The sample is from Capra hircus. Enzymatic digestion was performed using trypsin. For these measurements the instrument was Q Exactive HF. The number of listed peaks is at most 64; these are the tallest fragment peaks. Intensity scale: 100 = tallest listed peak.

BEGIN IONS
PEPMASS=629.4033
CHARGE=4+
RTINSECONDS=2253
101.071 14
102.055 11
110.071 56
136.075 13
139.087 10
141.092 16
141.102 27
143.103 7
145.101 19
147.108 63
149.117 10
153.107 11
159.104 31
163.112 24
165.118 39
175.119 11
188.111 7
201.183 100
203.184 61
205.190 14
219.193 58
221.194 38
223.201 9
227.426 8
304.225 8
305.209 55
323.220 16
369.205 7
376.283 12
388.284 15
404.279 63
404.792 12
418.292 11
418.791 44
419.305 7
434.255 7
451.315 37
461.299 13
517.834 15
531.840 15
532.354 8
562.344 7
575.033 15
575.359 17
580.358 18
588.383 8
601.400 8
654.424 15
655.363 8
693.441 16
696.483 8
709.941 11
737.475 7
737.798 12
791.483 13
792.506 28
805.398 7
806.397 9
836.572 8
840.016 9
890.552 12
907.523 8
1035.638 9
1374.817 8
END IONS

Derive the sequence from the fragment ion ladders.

For the precursor at m/z 629.4033 in charge state 4+, the neutral mass is 2513.584 Da.

y ladder, starting at 19.018 for water plus a proton, read from the C-terminus:
y1 451.315: +432.297 = K(+304.21)
y2 580.358: +129.043 = E
y3 693.441: +113.083 = L/I
y4 792.506: +99.065 = V
y5 907.523: +115.017 = D
Subtracting the last y ion from MH+: 1607.07 = residues left unassigned

The b-ion series, read from the N-terminus, with a start of 1.007 (one proton):
b1 404.279: +403.272 = V with the terminal +304.21
b2 836.572: +432.293 = K(+304.21)

Given the precursor mass, the b ion at 836.572 and the y ion at 907.523 break bonds that are 771.50 apart: residues left unassigned

These steps get as far as [+304.2054]-VK[+304.2054]{771.50}DVLEK[+304.2054], leaving the gaps open. L stands for leucine or isoleucine, which have the same mass.

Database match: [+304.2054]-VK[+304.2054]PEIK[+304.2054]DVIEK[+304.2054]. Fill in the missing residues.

PEIK[+304.2054] accounts for the 771.50 gap (calc. 771.480).
Calculated mass 2513.587 Da; observed 2513.584 Da.

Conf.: high
Peak assignments: 451.315 (y1), 580.358 (y2), 693.441 (y3), 792.506 (y4), 907.523 (y5), 791.483 (y8++), 840.016 (y9++), 404.279 (b1), 836.572 (b2), 418.791 (b2++), 531.840 (b4++), 588.383 (b5++), 575.033 (b7+++), 562.344 (y2-H2O), 376.283 (a1), 102.055 (Imm-E), 305.209 (whole tag)